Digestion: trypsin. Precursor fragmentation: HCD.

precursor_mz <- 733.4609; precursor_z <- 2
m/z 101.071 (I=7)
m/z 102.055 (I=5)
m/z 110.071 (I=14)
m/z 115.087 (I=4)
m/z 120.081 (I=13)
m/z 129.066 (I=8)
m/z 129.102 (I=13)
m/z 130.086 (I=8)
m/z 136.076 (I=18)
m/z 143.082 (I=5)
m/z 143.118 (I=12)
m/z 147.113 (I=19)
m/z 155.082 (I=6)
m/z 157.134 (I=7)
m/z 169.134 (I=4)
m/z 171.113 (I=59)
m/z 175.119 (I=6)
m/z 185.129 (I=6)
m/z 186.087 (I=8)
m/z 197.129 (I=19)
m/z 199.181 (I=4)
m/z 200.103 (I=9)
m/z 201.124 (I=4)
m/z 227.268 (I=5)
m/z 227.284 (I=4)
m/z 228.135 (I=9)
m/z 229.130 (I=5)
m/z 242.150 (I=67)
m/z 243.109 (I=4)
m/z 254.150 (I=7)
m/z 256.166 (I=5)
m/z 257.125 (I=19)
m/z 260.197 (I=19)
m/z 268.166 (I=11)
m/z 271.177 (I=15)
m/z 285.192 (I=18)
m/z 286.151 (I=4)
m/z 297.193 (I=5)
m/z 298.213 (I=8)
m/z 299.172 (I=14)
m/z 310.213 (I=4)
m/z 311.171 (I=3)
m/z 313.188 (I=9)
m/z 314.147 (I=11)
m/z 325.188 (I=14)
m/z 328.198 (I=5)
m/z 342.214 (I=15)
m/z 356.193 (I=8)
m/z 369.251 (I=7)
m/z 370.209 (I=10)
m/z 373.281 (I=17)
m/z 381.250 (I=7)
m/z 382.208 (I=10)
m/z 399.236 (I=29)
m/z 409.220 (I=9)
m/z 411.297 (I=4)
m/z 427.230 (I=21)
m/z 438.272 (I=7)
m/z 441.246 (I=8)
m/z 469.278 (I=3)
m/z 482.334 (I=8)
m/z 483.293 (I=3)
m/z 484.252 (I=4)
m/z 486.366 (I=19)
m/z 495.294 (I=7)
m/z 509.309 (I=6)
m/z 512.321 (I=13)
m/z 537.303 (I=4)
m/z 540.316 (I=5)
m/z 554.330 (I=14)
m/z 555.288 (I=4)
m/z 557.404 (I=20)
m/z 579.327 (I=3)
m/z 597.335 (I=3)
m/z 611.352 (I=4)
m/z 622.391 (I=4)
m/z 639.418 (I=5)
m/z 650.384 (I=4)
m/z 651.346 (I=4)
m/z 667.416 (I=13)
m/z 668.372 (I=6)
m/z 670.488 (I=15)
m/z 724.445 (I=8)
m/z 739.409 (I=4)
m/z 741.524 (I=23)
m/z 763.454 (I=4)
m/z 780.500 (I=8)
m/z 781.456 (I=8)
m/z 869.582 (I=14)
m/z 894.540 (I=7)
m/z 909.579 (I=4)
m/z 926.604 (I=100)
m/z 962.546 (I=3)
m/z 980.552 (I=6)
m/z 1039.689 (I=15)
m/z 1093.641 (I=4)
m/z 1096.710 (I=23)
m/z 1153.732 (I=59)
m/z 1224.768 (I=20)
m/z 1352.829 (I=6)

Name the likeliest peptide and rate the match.
LGAAGGIGQALALLLK
P(correct): 0.99

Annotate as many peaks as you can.
101.071 immonium Q, 115.087 internal-AA-CO, 129.066 internal-GA, 129.102 y1-H2O, 130.086 y1-NH3, 143.082 internal-AA, 143.118 a2, 147.113 y1, 157.134 internal-AL-CO, 171.113 b2, 185.129 internal-AL, 186.087 internal-GQ, 200.103 internal-QA, 228.135 internal-GGI, 242.150 b3, 256.166 internal-ALA, 257.125 internal-GQA, 260.197 y2, 285.192 a4, 298.213 internal-LAL, 299.172 internal-IGQ, 313.188 b4, 342.214 a5, 356.193 internal-GIGQ, 369.251 internal-ALAL, 370.209 b5, 373.281 y3, 399.236 a6, 409.220 b6-H2O, 411.297 internal-LALL, 427.230 b6, 486.366 y4, 512.321 a7, 540.316 b7, 557.404 y5, 579.327 b8-H2O, 597.335 b8, 670.488 y6, 741.524 y7, 869.582 y8, 909.579 y9-NH3, 926.604 y9, 962.546 b12-H2O, 980.552 b12, 1039.689 y10, 1093.641 b13, 1096.710 y11, 1153.732 y12, 1224.768 y13, 1352.829 y15

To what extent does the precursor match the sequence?
The error is +3.0 ppm relative to the theoretical m/z of 733.4587.